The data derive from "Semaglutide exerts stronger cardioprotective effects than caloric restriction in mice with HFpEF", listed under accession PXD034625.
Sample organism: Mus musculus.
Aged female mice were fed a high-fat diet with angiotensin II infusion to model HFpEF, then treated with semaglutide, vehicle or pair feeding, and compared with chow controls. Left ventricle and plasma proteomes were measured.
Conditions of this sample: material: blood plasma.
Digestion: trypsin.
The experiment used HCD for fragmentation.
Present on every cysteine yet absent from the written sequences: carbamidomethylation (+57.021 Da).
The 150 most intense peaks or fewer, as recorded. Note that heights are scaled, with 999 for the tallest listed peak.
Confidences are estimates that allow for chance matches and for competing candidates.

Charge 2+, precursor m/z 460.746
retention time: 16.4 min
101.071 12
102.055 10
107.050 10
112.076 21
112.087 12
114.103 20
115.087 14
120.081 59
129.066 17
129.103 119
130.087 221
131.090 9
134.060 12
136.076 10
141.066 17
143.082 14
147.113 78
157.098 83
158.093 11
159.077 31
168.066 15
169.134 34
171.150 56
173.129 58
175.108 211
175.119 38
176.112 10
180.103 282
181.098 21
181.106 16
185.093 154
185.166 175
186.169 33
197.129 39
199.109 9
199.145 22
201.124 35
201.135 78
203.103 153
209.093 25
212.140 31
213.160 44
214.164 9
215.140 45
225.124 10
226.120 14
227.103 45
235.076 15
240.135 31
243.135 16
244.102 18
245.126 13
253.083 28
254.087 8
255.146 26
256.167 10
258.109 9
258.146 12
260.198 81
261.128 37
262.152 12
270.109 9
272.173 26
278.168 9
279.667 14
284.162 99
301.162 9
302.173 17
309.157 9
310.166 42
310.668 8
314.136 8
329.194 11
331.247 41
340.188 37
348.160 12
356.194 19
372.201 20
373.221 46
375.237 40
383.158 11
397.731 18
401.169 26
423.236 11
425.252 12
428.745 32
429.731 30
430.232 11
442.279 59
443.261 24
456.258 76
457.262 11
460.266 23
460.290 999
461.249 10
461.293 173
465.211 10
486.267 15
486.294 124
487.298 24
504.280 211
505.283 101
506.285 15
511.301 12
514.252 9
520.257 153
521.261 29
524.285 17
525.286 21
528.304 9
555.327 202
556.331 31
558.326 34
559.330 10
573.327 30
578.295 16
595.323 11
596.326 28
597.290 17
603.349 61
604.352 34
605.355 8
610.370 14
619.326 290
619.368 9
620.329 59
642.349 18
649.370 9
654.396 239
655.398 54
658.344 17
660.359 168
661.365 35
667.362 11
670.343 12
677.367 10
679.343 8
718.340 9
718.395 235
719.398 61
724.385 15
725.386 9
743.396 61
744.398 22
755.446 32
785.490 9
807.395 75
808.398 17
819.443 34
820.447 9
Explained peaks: none made
Candidate sequences: not identified
Precursor neutral mass: 919.477 Da